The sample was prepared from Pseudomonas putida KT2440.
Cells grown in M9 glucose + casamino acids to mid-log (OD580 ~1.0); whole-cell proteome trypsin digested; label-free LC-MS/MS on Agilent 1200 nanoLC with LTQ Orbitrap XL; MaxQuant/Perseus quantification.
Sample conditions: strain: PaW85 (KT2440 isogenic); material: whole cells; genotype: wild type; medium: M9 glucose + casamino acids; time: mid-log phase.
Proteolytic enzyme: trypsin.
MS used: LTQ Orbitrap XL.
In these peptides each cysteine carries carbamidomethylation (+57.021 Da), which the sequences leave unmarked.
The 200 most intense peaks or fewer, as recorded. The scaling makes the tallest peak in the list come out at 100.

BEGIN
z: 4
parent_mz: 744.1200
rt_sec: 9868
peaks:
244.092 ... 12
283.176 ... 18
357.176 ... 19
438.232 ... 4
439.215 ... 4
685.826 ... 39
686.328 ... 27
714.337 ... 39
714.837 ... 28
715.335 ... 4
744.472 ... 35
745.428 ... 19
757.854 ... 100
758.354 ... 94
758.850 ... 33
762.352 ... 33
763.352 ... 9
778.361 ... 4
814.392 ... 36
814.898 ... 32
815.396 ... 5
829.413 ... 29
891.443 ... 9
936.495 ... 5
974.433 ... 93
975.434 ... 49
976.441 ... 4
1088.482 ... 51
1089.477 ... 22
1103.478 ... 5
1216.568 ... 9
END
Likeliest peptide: QDLVYEKEDLLISGPGKNPDYNFYR
Estimated confidence: 90%
Mods: none
Formula: C135H201N33O43
Monoisotopic mass: 2972.4556 Da
Precursor mass error: -1.6 ppm
Share of listed intensity explained: 88%
Source protein: NADH-quinone oxidoreductase subunit I (nuoI, Q88FH0)
Residues: 130-154
Assignments: 244.09 [b2] | 283.18 [internal PGK] | 357.18 [b3] | 438.23 [b4-H2O] | 439.22 [b4-NH3] | 685.83 [y11++] | 686.33 [y11++ isotope] | 714.34 [y12++] | 714.84 [y12++ isotope] | 715.34 [y12++ 2nd isotope] | 757.85 [y13++] | 758.35 [y13++ isotope] | 758.85 [y13++ 2nd isotope] | 762.35 [y5] | 763.35 [y5 isotope] | 814.39 [y14++] | 814.90 [y14++ isotope] | 815.40 [y14++ 2nd isotope] | 974.43 [y7] | 975.43 [y7 isotope] | 976.44 [y7 2nd isotope] | 1088.48 [y8] | 1089.48 [y8 isotope] | 1103.48 [b9-NH3] | 1216.57 [y9]